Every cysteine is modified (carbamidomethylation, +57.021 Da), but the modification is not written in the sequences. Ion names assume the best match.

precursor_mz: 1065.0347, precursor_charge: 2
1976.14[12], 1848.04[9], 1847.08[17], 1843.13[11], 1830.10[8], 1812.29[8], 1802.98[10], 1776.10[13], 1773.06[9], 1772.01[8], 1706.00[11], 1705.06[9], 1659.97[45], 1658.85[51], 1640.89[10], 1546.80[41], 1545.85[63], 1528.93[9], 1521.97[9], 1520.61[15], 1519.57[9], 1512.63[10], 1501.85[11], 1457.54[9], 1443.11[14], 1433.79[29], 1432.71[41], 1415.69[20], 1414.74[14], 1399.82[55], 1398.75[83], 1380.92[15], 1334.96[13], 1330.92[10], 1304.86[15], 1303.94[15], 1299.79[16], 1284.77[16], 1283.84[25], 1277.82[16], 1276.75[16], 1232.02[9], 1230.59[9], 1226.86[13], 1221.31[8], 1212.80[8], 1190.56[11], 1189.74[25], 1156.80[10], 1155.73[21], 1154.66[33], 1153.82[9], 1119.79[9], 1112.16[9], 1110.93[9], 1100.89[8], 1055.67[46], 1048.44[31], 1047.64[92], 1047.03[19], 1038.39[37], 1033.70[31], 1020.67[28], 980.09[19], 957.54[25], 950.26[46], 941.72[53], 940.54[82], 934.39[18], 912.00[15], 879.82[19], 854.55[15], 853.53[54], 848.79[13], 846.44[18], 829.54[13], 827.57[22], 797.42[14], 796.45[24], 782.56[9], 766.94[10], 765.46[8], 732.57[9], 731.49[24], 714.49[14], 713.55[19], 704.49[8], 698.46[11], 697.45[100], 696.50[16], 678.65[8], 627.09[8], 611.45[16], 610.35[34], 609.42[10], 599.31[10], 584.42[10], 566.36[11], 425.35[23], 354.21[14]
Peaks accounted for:
  354.21 y3
  425.35 y4
  566.36 b6-H2O
  584.42 b6
  610.35 y6
  611.45 y6 M+1
  697.45 y7
  698.46 y7 M+1
  713.55 b7-H2O
  731.49 b7
  732.57 b7 M+1
  796.45 y8
  797.42 y8 M+1
  829.54 b8-NH3
  846.44 b8
  853.53 y9
  854.55 y9 M+1
  940.54 y10
  941.72 y10 M+1
  957.54 b9-H2O
  1055.67 y11
  1154.66 y12
  1155.73 y12 M+1
  1189.74 b11
  1190.56 b11 M+1
  1276.75 b12
  1283.84 y13
  1284.77 y13 M+1
  1398.75 y14
  1399.82 y14 M+1
  1414.74 b14-H2O
  1415.69 b14-NH3
  1432.71 b14
  1433.79 b14 M+1
  1501.85 b15-H2O
  1545.85 y15
  1546.80 y15 M+1
  1640.89 y16-H2O
  1658.85 y16
  1659.97 y16 M+1
  1705.06 b17
  1706.00 b17 M+1
  1772.01 y17
  1773.06 y17 M+1
  1776.10 b18
  1843.13 y18
  1847.08 b19
  1848.04 b19 M+1
Assignment: GQTAILFDEVDSGVSGQAAQK[+8.0142] (99%)
PTMs: a heavy SILAC label on K21
Formula: C84[13C]6H145N23[15N]2O34
Calculated monoisotopic mass: 2128.0528 Da
Precursor mass error: +1.0 ppm
From protein: DNA repair protein RecN (recN, A0A0H3KCW4)
Species: Staphylococcus aureus

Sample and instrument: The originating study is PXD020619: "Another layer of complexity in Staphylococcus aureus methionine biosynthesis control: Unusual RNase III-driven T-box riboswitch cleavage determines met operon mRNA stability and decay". Organism of origin: Staphylococcus aureus subsp. aureus str. Newman. The peptides result from digestion with trypsin. The fragment scans are low resolution (about ±0.5 m/z).